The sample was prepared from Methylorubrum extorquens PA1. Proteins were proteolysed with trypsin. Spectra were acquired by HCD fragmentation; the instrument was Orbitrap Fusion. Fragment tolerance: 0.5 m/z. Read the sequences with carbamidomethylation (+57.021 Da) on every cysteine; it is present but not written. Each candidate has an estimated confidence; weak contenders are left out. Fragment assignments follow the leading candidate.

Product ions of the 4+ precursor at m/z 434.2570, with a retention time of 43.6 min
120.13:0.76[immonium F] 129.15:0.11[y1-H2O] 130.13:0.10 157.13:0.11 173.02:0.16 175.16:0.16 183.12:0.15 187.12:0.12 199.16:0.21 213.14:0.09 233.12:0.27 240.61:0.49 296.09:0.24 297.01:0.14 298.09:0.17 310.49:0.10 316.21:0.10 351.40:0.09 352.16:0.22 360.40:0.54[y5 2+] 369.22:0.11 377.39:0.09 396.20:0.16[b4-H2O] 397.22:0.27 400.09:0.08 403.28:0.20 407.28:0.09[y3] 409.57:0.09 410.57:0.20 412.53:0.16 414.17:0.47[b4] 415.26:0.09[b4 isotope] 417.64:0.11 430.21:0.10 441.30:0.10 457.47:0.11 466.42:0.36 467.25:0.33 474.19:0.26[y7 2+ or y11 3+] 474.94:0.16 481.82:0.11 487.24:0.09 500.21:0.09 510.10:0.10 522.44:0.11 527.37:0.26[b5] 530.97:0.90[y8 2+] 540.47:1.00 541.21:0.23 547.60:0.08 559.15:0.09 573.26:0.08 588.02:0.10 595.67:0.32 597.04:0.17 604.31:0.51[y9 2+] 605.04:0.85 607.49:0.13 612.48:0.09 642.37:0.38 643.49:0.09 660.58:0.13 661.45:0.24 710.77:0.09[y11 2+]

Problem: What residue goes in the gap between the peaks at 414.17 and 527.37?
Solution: Difference 113.20, in line with leucine or isoleucine (L/I) (residue mass 113.08).

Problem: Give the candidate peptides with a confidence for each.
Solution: KGEVLFIIDRRPYK - firm, 99%

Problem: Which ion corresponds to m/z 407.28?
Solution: The identity of the m/z 407.28 peak is y3: the last 3 residues (PYK), charge 1+.

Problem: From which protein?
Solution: RND efflux transporter, MFP subunit (TK0001_0802, A0A1P8QN76), residues 86 to 99 (shared; other genes: 2).

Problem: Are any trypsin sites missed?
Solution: The enzyme failed to cut after K1 and R10, giving a count of 2.

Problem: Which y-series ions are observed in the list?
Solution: y3, y5, y8, y9 and y11.